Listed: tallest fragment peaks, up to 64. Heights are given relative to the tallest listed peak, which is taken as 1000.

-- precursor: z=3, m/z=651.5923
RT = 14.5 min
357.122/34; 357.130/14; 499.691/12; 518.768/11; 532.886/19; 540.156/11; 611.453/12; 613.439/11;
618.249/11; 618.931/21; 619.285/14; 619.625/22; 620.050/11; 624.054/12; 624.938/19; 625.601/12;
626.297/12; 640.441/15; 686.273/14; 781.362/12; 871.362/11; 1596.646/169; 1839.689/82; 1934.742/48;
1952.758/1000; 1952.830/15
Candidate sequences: {"IY[+79.9663]PSREEY[+79.9663]EAHQDR": "90%"}
Modified residues: phosphorylation on Y2 and phosphorylation on Y8 | Chemical formula: C77H115N23O33P2 | Calculated mass: 1951.7503 Da | Backbone bonds with an ion: 4 of 13 | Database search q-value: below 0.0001 | Protein's organism: Homo sapiens | Measured neutral mass: 1951.755 Da | Stretches of unproven order: P3-E7, Y8-E9, A10-R14
Peak labels:
* 1952.758 = precursor
* 1596.646 = y12
* 1839.689 = y13
* 357.122 = b2
* 618.931 = precursor-H3PO4+++
* 532.886 = y12+++
* 626.297 = y5
* 499.691 = y7++

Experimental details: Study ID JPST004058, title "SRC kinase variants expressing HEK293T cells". This sample is of Homo sapiens origin. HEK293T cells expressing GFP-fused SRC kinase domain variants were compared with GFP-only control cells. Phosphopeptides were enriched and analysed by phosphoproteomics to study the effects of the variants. Experimental condition: strain: HEK293T; material: cell lysate; extract: TiO2 phosphopeptide enrichment. Proteolysis: trypsin.